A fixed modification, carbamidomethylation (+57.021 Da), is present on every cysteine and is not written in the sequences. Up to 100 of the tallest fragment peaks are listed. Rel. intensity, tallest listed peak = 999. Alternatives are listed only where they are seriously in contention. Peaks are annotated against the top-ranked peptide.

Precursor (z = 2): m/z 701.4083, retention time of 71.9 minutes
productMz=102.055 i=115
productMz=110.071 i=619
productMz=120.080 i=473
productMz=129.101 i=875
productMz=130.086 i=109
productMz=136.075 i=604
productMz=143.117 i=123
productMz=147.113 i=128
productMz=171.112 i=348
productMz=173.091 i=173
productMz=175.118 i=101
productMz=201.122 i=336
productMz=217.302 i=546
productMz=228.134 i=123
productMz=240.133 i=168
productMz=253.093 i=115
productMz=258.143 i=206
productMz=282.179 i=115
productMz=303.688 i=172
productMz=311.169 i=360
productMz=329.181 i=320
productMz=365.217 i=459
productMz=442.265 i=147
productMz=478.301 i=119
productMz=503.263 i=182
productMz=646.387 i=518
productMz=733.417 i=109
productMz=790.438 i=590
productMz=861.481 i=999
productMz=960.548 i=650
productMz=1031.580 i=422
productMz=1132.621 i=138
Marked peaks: y1 147.113 | y3 365.217 | y4 478.301 | y6 646.387 | y7 733.417 | y8 790.438 | y9 861.481 | y10 960.548 | y11 1031.580 | y12 1132.621 | b2 171.112 | b5 442.265 | y1-H2O 129.101 | y1-NH3 130.086 | y2-NH3 201.122 | a2 143.117 | int(TA) 173.091 | int(VAG) 228.134 | int(GVT-H2O) 240.133 | int(GVT) 258.143 | int(PAI) 282.179 | int(GVTA) 329.181 | imm. F 120.080
Possible sequences:
1. IGVTAVAGSPAIFAK (99%)
Calculated mass: 1400.8028 Da; Intensity explained: 73%; Neutral mass: 1400.802 Da; Order not fixed by the main ion series: I1-G2, P10-A11, F13-A14

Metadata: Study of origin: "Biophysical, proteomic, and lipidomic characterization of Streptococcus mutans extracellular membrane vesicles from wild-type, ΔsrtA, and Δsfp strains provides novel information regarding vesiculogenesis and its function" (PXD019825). Sampled organism(s): Streptococcus mutans serotype C. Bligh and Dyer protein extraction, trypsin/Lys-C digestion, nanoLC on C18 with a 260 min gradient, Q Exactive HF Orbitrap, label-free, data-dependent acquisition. Recorded for this sample: material: cytoplasmic membrane; medium: Terleckyj defined medium; genotype: wild type. The digest was prepared with trypsin. The mass spectrometer used for acquisition was Q Exactive HF.